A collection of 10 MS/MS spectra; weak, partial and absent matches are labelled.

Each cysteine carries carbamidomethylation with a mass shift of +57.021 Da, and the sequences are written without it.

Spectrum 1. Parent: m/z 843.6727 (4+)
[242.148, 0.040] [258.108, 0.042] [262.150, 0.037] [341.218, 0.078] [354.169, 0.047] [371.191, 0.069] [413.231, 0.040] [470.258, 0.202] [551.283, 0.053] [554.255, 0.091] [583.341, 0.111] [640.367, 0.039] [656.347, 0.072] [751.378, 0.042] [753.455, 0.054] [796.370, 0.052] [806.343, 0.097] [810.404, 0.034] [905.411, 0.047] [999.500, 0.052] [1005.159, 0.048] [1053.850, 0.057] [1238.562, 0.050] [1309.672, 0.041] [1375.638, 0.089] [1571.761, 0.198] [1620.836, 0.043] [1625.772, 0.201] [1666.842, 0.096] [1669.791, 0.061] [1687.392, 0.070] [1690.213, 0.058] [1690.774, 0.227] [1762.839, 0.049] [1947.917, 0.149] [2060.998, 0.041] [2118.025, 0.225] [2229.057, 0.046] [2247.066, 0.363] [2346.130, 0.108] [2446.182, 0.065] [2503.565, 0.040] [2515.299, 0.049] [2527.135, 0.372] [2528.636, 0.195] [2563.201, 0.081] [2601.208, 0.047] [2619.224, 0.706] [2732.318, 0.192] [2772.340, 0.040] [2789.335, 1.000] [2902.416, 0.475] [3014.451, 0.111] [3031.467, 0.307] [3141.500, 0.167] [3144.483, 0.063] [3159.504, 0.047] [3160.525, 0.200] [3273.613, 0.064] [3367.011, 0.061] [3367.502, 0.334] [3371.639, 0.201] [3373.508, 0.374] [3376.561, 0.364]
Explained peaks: {"y2": 262.150, "y4": 554.255, "y6": 806.343, "y7": 905.411, "y11": 1375.638, "y13": 1625.772, "y14": 1762.839, "y16": 1947.917, "y17": 2060.998, "y18": 2118.025, "y19": 2247.066, "y20": 2346.130, "y23": 2619.224, "y24": 2732.318, "y25": 2789.335, "y26": 2902.416, "y27": 3031.467, "y28": 3159.504, "y28+++": 1053.850, "b3": 341.218, "b4": 470.258, "b5": 583.341, "b6": 640.367, "b7": 753.455, "y19-H2O": 2229.057, "y23-H2O": 2601.208, "y27-NH3": 3014.451, "y28-H2O": 3141.500, "y28-NH3++": 1571.761, "internal LQ": 242.148, "internal QE": 258.108, "internal LQE": 371.191}
Peptide: VLQELGLGDTVEGLNAHHIHGYIVHDYESR [99%]
PTMs: none; Share of listed intensity explained: 60%; Organism: Mus musculus; Precursor neutral mass: 3370.662 Da

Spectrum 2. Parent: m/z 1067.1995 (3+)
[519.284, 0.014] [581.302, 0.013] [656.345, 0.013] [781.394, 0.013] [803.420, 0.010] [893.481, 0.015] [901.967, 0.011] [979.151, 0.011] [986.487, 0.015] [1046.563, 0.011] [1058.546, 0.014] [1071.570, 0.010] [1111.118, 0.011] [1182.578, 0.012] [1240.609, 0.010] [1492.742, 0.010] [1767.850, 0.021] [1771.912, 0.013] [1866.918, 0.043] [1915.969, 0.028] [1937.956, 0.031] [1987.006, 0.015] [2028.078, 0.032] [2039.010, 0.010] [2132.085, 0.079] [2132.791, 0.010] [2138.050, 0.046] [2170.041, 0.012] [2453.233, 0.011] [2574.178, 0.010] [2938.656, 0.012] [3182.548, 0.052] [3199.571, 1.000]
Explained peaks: {"y5": 519.284, "y6": 656.345, "y7": 803.420, "y10++": 581.302, "y16": 1771.912, "b14": 1767.850, "b15": 1866.918, "b16": 1937.956, "b17": 2039.010, "b18": 2170.041, "p": 3199.571}
Peptide: KDWGWKHDFDLPELVATMLNFHGVSTR [90%]
PTMs: none; Share of listed intensity explained: 73%; Organism: Mus musculus; Precursor neutral mass: 3198.577 Da

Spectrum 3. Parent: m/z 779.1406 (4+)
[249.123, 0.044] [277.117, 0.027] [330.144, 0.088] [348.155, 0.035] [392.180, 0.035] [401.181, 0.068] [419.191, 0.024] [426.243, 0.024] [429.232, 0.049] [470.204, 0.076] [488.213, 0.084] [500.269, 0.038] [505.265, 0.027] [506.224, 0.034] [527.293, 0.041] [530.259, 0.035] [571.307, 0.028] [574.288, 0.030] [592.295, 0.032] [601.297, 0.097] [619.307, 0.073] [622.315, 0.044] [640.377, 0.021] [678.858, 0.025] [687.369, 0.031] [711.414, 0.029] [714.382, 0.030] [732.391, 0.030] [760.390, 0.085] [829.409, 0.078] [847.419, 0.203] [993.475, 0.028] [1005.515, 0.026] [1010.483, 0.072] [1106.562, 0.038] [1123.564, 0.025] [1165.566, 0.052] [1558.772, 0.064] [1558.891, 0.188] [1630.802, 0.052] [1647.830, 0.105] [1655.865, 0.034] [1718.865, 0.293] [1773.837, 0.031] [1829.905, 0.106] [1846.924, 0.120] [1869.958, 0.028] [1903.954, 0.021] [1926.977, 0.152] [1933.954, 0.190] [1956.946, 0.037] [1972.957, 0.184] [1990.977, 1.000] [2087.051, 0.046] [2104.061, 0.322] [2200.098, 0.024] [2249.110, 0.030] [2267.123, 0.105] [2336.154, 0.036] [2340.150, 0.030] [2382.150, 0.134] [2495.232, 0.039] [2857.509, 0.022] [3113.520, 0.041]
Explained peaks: {"y4": 426.243, "y5": 527.293, "y6": 640.377, "y7": 711.414, "y9": 1005.515, "y10": 1106.562, "y11++": 622.315, "y12++": 678.858, "y13++": 760.390, "y14": 1647.830, "y15": 1718.865, "y16": 1846.924, "y17": 1933.954, "y18": 1990.977, "y19": 2104.061, "y20": 2267.123, "y21": 2382.150, "y22": 2495.232, "b2": 277.117, "b3": 348.155, "b4": 419.191, "b5": 506.224, "b6": 619.307, "b7": 732.391, "b8": 847.419, "b9": 1010.483, "b10": 1123.564, "y14-NH3": 1630.802, "y16-NH3": 1829.905, "y17-CH4SO": 1869.958, "y18-CH4SO": 1926.977, "y18-H2O": 1972.957, "y19-NH3": 2087.051, "y20-H2O": 2249.110, "b3-H2O": 330.144, "b4-H2O": 401.181, "b5-H2O": 488.213, "b6-H2O": 601.297, "b7-H2O": 714.382, "b8-H2O": 829.409, "a2": 249.123, "p": 3113.520, "internal LDY": 392.180, "internal SLLD": 429.232, "internal LLDY": 505.265}
Peptide: EFAASLLDYIGSQAQYLHTFM[+15.9949]AITHAAK [99%]
PTMs: oxidation on M21; Share of listed intensity explained: 84%; Organism: Mus musculus; Precursor neutral mass: 3112.533 Da

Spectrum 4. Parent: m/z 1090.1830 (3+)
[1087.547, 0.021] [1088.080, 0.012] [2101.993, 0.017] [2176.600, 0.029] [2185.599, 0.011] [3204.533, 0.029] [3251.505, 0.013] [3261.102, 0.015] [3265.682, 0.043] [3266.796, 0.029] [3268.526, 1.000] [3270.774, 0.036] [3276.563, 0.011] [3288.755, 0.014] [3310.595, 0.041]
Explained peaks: {"b20": 2101.993, "p": 3268.526}
Peptide: VALM[+15.9949]GGSHGGFLSCHLIGQYPETYSACIAR [60%]
Precursor neutral mass: 3267.527 Da

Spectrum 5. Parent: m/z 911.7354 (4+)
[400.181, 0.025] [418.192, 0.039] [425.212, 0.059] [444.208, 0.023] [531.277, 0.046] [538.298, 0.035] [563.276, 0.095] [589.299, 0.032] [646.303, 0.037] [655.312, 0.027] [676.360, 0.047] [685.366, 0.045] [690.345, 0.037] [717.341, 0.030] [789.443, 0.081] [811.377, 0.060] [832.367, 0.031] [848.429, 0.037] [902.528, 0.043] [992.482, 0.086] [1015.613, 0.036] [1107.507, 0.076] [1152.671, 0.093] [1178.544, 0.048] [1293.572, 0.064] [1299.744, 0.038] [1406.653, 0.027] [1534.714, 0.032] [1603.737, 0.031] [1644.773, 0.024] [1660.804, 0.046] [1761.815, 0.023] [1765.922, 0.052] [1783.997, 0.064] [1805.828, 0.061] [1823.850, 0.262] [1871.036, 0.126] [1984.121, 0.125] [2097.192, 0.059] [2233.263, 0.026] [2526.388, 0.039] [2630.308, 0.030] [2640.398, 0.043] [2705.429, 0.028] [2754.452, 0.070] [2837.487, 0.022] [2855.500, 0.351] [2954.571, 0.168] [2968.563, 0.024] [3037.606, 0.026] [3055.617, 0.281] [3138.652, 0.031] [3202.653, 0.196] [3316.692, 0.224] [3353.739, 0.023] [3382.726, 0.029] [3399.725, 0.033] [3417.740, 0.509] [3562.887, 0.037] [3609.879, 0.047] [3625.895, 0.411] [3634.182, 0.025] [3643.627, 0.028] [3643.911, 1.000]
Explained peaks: {"y6": 563.276, "y7": 676.360, "y8": 789.443, "y9": 902.528, "y10": 1015.613, "y11": 1152.671, "y12": 1299.744, "y18": 1783.997, "y19": 1871.036, "y20": 1984.121, "y21": 2097.192, "y25": 2640.398, "y26": 2754.452, "y28": 2954.571, "y29": 3055.617, "y30": 3202.653, "y31": 3316.692, "y32": 3417.740, "y33++": 1765.922, "b5": 589.299, "b6": 690.345, "b14": 1660.804, "b27": 2968.563, "b29": 3138.652, "y29-H2O": 3037.606, "y32-CH4SO": 3353.739, "y32-H2O": 3399.725, "p": 3643.911}
Peptide: LLTNM[+15.9949]TVTNDYQHLLSGSVAGLFHLLLLGNGSTK [99%]
PTMs: oxidation on M5; Share of listed intensity explained: 61%; Organism: Mus musculus; Precursor neutral mass: 3642.912 Da

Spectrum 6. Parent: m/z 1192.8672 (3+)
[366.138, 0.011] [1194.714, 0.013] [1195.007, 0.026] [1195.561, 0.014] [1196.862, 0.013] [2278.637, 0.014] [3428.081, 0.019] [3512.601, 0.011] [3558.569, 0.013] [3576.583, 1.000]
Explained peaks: {"p": 3576.583}
Peptide: ENILVSM[+15.9949]GAVGEGFHNYHHAFPYDYSASEYR [60%]
Precursor neutral mass: 3575.580 Da

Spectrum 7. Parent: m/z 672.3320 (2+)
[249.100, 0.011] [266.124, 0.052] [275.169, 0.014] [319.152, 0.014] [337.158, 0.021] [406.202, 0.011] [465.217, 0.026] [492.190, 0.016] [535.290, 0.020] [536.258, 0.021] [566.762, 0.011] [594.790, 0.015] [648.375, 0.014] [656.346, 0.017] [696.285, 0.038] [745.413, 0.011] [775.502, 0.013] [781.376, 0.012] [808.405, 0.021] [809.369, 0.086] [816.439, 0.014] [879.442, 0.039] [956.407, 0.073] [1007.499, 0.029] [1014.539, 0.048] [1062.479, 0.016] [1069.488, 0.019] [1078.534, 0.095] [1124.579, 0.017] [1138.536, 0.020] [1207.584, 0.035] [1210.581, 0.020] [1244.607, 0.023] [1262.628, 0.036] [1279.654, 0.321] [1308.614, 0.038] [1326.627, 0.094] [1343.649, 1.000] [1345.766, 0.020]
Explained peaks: {"y2": 275.169, "y4": 535.290, "y5": 648.375, "y6": 808.405, "y7": 879.442, "y8": 1007.499, "y9": 1078.534, "b2": 266.124, "b3": 337.158, "b4": 465.217, "b5": 536.258, "b6": 696.285, "b7": 809.369, "b8": 956.407, "b9": 1069.488, "y9-CH4SO": 1014.539, "b2-NH3": 249.100, "b3-H2O": 319.152, "a7": 781.376, "p": 1343.649, "internal ACLM[+15.9949]": 492.190}
Peptide: HQAQACLM[+15.9949]LQK [99%]
PTMs: oxidation on M8; Share of listed intensity explained: 69%; Organism: Mus musculus; Precursor neutral mass: 1342.649 Da

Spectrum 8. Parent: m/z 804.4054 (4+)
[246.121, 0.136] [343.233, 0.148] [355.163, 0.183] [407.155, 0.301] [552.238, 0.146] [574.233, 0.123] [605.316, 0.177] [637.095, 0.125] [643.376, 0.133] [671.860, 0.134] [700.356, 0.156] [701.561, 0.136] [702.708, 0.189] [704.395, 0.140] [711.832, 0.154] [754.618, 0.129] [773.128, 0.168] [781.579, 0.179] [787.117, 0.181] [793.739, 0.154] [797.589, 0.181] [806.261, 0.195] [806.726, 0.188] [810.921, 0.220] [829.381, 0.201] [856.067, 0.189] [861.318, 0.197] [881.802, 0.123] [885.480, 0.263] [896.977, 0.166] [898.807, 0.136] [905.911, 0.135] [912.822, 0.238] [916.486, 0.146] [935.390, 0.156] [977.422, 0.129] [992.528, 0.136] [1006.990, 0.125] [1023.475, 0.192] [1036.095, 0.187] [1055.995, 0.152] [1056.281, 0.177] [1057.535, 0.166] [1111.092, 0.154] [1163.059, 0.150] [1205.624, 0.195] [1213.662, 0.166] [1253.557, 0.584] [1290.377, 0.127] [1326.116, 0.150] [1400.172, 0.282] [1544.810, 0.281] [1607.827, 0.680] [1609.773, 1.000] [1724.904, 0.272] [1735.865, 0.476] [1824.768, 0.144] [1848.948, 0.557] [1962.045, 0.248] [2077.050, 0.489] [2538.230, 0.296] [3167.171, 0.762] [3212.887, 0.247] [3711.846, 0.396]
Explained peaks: {"y7": 643.376, "y15++": 810.921, "y16": 1735.865, "y17": 1848.948, "y18": 1962.045, "y19": 2077.050, "b11": 1253.557, "b28+++": 1023.475, "y17-NH3++": 916.486, "b7-H2O": 829.381, "b23-H2O++": 1326.116, "internal GSFD": 407.155}
Peptide: YHLTNAFGSFDLLDNTDIHLHFPAGAVTK [60%]
Precursor neutral mass: 3213.592 Da

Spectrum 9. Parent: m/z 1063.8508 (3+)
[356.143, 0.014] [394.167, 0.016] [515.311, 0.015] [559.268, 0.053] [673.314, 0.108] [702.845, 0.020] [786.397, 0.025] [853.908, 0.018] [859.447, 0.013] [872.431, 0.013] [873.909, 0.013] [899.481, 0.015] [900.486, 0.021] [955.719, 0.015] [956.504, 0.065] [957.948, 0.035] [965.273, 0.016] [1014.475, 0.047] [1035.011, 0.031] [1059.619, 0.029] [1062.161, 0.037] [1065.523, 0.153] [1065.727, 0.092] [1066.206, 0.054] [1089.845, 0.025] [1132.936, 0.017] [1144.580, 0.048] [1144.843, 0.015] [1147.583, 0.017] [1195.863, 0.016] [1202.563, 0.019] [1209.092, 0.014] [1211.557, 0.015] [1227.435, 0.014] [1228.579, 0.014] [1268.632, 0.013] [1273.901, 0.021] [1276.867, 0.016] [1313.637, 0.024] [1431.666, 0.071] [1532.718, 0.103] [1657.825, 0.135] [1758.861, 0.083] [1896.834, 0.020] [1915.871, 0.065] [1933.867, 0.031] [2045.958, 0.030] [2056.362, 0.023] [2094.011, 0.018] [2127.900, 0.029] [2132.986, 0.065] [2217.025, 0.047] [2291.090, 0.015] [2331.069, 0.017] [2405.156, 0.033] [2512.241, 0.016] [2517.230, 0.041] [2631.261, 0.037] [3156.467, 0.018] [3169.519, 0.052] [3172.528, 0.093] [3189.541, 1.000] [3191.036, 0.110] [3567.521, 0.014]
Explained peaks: {"y5": 559.268, "y6": 673.314, "y7": 786.397, "y8": 899.481, "y9": 956.504, "y11": 1144.580, "y16": 1657.825, "y17": 1758.861, "b12": 1431.666, "b13": 1532.718, "b18": 2045.958, "b19": 2132.986, "b22++": 1202.563, "b23": 2517.230, "b24": 2631.261, "y22-NH3++": 1211.557, "b18-H2O++": 1014.475, "b20-NH3": 2217.025, "p": 3189.541}
Peptide: SHGAVLWM[+15.9949]EYQLTPDSTISTGLINPAEDK [90%]
PTMs: oxidation on M8; Share of listed intensity explained: 60%; Organism: Mus musculus; Precursor neutral mass: 3188.531 Da

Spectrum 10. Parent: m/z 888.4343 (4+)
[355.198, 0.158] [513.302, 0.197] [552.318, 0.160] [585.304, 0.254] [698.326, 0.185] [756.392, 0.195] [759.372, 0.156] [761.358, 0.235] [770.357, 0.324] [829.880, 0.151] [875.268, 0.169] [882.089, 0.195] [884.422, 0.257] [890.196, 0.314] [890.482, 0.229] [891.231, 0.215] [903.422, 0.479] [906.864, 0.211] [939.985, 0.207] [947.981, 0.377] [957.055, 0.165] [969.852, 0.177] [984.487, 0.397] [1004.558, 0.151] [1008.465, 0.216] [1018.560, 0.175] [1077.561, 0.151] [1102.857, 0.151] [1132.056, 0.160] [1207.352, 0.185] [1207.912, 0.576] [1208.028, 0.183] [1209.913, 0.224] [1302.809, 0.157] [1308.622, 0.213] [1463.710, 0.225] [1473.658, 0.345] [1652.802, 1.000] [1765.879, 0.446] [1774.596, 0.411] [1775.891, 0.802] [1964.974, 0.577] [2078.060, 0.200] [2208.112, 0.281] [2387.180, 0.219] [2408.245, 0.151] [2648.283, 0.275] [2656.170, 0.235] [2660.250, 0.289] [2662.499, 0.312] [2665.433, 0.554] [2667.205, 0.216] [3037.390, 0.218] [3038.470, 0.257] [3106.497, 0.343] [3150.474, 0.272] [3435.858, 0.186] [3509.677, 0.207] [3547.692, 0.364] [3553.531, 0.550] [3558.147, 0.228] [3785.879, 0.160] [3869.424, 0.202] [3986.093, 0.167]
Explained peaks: {"y4": 585.304, "y9": 1308.622, "y10++": 698.326, "y12++": 770.357, "y13": 1652.802, "y14": 1765.879, "y16": 1964.974, "y17": 2078.060, "y22": 2648.283, "y25": 3038.470, "b5": 513.302, "b7": 756.392, "b8": 903.422, "b13": 1473.658, "y12-H2O++": 761.358}
Peptide: INTAIQDM[+15.9949]PESQEIAQLLSGSYIHYFHCLR [90%]
PTMs: oxidation on M8; Share of listed intensity explained: 29%; Organism: Mus musculus; Precursor neutral mass: 3549.708 Da

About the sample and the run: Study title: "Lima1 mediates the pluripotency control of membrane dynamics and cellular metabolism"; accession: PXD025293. The sample comes from Mus musculus. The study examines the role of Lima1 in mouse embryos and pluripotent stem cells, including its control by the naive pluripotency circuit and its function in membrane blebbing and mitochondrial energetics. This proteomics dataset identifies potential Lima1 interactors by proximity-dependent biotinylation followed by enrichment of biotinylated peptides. Enzyme used for proteolysis: trypsin. Acquisition was done on timsTOF Pro. These are deconvoluted peaks, so an ion of higher charge, the precursor included, can appear at its 1+ m/z.